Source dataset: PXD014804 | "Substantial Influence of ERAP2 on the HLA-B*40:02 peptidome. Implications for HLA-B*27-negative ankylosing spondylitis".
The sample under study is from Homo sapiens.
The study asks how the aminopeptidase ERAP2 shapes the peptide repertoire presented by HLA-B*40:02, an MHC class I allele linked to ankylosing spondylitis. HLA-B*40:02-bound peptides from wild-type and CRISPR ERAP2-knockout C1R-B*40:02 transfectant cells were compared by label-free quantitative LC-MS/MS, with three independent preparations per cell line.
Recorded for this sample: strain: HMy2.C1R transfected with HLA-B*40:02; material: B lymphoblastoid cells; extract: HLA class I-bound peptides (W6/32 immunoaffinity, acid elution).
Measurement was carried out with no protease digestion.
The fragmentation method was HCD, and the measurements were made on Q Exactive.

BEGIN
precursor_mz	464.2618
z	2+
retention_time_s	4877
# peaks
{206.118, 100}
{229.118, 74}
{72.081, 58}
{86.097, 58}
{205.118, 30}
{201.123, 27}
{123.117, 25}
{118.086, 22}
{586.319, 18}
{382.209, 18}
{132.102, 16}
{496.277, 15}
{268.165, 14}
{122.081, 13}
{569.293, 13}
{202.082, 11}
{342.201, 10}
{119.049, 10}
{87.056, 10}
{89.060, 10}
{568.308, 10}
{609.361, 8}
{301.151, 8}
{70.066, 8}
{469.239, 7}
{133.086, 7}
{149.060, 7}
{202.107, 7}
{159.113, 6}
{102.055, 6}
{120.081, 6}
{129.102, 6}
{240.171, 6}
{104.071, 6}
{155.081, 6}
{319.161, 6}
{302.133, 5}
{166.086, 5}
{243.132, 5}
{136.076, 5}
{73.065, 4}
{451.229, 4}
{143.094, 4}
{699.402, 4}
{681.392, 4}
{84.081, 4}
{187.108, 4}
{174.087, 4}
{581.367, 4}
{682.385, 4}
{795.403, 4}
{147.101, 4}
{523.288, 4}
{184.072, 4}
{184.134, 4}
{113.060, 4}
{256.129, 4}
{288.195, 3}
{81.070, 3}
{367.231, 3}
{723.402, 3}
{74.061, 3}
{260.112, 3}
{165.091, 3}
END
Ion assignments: 118.086 is y1, 205.118 is y2, 319.161 is y3, 586.319 is y6, 699.402 is y7, 229.118 is b2, 342.201 is b3, 496.277 is b5, 609.361 is b6, 723.402 is b7, 187.108 is y2-H2O, 301.151 is y3-H2O, 302.133 is y3-NH3, 568.308 is y6-H2O, 569.293 is y6-NH3, 681.392 is y7-H2O, 201.123 is a2, 581.367 is a6, 155.081 is int(PG), 174.087 is int(NS-CO), 184.072 is int(NS-H2O), 202.082 is int(NS), 243.132 is int(EL), 268.165 is int(LPG), 382.209 is int(PGIN), 469.239 is int(PGINS), 70.066 is immonium P, 72.081 is immonium V, 86.097 is immonium L/I, 87.056 is immonium N, 102.055 is immonium E
Rank 1: VELPGINSV (confidence 0.99)
Chemical formula: C41H70N10O14; Mass error: +1.9 ppm; Share of listed intensity explained: 61%; Backbone bonds with an ion: 6 of 8; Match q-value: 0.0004; From protein: PIH1 domain-containing protein 2 (PIH1D2, Q8WWB5); Residues whose order the peaks leave open: V1-E2, P4-G5